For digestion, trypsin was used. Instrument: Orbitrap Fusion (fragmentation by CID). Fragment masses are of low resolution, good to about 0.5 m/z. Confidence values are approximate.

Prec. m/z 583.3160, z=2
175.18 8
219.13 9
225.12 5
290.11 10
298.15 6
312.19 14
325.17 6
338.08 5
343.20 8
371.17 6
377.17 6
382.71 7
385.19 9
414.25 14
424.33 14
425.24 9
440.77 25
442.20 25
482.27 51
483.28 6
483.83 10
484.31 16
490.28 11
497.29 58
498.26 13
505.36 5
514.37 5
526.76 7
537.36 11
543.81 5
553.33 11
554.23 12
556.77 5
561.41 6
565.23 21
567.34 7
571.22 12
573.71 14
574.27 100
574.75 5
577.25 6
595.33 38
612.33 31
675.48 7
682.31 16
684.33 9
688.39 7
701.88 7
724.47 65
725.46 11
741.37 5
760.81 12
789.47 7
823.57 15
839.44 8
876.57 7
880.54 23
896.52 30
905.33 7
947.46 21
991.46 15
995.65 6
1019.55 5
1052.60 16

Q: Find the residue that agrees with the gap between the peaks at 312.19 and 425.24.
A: The gap is 113.05, which matches leucine or isoleucine (L/I), residue mass 113.08.

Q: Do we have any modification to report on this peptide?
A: None to report.

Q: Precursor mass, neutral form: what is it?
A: Multiplying (m/z − 1.00728) by 2 gives a neutral mass of 1164.617 Da.

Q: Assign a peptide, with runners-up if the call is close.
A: GDLGVELGLHR (confident, 99%)

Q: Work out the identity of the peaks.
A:
* 175.18 = y1
* 298.15 = y5(2+)
* 312.19 = y2
* 325.17 = b4-H2O
* 343.20 = b4
* 414.25 = a5
* 425.24 = y3
* 440.77 = y8(2+)
* 442.20 = b5
* 482.27 = y4
* 483.28 = y4 iso1
* 497.29 = y9(2+)
* 553.33 = b6-H2O
* 571.22 = b6
* 574.27 = p-H2O(2+)
* 595.33 = y5
* 684.33 = b7
* 724.47 = y6
* 725.46 = y6 iso1
* 741.37 = b8
* 823.57 = y7
* 880.54 = y8
* 991.46 = b10